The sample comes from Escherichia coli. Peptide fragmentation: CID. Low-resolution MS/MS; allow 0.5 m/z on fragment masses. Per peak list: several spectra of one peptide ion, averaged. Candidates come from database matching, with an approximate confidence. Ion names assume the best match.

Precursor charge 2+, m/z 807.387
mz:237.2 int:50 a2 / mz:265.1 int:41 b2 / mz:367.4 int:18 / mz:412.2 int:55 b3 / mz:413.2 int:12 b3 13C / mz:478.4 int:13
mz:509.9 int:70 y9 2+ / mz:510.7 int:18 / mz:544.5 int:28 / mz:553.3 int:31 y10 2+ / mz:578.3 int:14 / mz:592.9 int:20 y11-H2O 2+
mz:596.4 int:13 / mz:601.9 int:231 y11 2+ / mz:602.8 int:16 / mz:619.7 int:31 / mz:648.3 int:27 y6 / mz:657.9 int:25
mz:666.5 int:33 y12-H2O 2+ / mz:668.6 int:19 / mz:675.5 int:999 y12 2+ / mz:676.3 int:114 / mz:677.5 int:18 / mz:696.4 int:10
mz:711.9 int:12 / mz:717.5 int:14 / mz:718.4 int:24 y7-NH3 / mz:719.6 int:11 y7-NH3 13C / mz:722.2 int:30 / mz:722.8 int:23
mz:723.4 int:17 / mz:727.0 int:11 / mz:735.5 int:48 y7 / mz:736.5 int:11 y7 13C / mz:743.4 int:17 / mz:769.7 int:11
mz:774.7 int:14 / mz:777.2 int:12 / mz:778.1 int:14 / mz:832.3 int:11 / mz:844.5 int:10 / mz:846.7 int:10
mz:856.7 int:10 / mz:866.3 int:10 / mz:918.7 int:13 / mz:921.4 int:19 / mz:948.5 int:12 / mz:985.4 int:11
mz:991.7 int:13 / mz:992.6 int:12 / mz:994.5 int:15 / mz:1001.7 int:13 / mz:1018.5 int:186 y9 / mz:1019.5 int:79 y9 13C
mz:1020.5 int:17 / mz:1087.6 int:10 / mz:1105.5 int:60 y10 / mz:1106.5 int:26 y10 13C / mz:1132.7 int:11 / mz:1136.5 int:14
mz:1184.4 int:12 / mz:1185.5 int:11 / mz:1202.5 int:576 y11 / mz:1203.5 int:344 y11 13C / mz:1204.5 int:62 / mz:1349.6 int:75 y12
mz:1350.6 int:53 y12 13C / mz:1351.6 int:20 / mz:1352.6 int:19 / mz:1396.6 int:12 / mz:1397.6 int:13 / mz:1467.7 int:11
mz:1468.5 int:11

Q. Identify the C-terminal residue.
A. That is lysine (K).

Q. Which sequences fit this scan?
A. TYFPSPWSGLMEAK
Assignment confidence: 99%
Other candidates: -

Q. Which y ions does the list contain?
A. y6, y7, y9, y10, y11 and y12.

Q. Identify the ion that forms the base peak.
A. Ion y12 2+ is the peak at m/z 675.5: the last 12 residues (FPSPWSGLMEAK), charge 2+.

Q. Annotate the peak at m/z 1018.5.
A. The signal at m/z 1018.5 is annotated y9: the last 9 residues (PWSGLMEAK), charge 1+.

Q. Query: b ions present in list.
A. b2 and b3.